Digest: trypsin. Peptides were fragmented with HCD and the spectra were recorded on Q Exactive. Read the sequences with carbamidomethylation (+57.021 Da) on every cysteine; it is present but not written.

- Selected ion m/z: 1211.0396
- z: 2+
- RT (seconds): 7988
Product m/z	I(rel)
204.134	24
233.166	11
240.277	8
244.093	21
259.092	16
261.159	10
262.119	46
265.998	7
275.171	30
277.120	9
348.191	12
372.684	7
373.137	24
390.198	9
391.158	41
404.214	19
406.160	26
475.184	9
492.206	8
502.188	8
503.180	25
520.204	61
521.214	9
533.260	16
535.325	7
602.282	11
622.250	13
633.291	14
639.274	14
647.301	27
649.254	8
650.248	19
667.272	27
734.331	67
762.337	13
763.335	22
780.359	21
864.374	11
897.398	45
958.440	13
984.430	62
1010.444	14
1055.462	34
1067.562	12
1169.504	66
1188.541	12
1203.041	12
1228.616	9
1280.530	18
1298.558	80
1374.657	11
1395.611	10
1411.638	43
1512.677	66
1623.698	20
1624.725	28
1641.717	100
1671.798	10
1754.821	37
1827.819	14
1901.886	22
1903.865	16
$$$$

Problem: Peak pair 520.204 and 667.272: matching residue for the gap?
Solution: The gap comes to 147.068. The residue that fits is phenylalanine (F), residue mass 147.068.

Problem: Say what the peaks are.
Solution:
y(2) +GK: 204.134
y(3) +A: 275.171
y(4) +E: 404.214
y(5) +E: 533.260
y(6) +N: 647.301
y(7) +S: 734.331
y(8) +Y: 897.398
y(9) +S: 984.430
y(10) +A: 1055.462
y(11) +N: 1169.504
y(12) +E: 1298.558
y(13) +L: 1411.638
y(14) +T: 1512.677
y(15) +E: 1641.717
y(16) +I: 1754.821
y(17) +F: 1901.886
b(2) +FN: 262.119
b(3) +E: 391.158
b(4) +E: 520.204
b(5) +F: 667.272
b(6) +I: 780.359
b(8) +ET: 1010.444
y(12)-H2O: 1280.530
y(15)-H2O: 1623.698
y(15)-NH3: 1624.725
b(4)-H2O: 502.188
b(4)-NH3: 503.180
b(5)-H2O: 649.254
b(5)-NH3: 650.248
b(6)-H2O: 762.337
b(6)-NH3: 763.335
a(4): 492.206
a(5): 639.274
int FI-CO: 233.166
int NE: 244.093
int EE: 259.092
int FI: 261.159
int EF: 277.120
int NEE: 373.137
int EEF: 406.160

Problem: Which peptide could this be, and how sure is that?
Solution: FNEEFIETLENASYSNEEAGK - 99%

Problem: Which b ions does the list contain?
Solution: b2, b3, b4, b5, b6 and b8.

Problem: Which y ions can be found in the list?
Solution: y2, y3, y4, y5, y6, y7, y8, y9, y10, y11, y12, y13, y14, y15, y16 and y17.